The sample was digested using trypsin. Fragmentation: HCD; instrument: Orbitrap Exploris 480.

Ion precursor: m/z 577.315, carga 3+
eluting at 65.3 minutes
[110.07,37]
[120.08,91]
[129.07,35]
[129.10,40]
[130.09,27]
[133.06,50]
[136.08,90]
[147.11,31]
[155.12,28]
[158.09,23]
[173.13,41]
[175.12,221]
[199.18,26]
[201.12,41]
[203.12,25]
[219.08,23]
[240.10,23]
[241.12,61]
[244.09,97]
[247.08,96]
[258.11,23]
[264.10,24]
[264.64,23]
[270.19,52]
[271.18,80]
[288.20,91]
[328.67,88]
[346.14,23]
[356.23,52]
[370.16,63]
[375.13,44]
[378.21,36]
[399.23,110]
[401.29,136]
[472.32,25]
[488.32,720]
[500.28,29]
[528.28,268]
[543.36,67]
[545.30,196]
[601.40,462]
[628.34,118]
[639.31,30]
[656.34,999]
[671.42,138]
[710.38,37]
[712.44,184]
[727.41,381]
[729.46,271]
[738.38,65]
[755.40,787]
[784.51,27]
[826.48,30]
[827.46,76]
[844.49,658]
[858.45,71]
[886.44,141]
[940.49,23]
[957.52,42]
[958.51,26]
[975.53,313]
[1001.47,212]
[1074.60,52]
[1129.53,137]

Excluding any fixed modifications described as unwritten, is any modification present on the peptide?
No modification to report.

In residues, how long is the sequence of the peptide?
It has 14 residues.

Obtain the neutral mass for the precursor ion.
1728.923 Da, calculated as (m/z − 1.00728) × 3.

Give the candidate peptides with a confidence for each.
RLEEQVMDQLSLLR (very high)

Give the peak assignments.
[(158.09, "y1-NH3"), (173.13, "internal LS-CO"), (175.12, "y1"), (201.12, "internal LS"), (219.08, "internal MD-CO"), (240.10, "internal EQ-H2O"), (244.09, "internal DQ"), (247.08, "internal MD"), (258.11, "internal EQ"), (264.64, "b4^2"), (270.19, "b2"), (271.18, "y2-NH3"), (288.20, "y2"), (328.67, "b5^2"), (346.14, "internal VMD"), (356.23, "y6-H2O^2"), (375.13, "internal MDQ"), (378.21, "b6^2"), (399.23, "b3"), (401.29, "y3"), (488.32, "y4"), (500.28, "a4"), (528.28, "b4"), (601.40, "y5"), (628.34, "a5"), (639.31, "b5-NH3"), (656.34, "b5"), (712.44, "y6-NH3"), (727.41, "a6"), (729.46, "y6"), (738.38, "b6-NH3"), (755.40, "b6"), (826.48, "y7-H2O"), (827.46, "y7-NH3"), (844.49, "y7"), (858.45, "a7"), (886.44, "b7"), (957.52, "y8-H2O"), (958.51, "y8-NH3"), (975.53, "y8"), (1001.47, "b8"), (1074.60, "y9"), (1129.53, "b9")]

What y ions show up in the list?
y1, y2, y3, y4, y5, y6, y7, y8 and y9.

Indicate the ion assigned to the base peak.
m/z 656.34, ion b5, the first 5 residues (RLEEQ), charge 1+.

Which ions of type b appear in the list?
b2, b3, b4, b5, b6, b7, b8 and b9.

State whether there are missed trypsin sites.
The enzyme failed to cut after R1, giving a count of 1.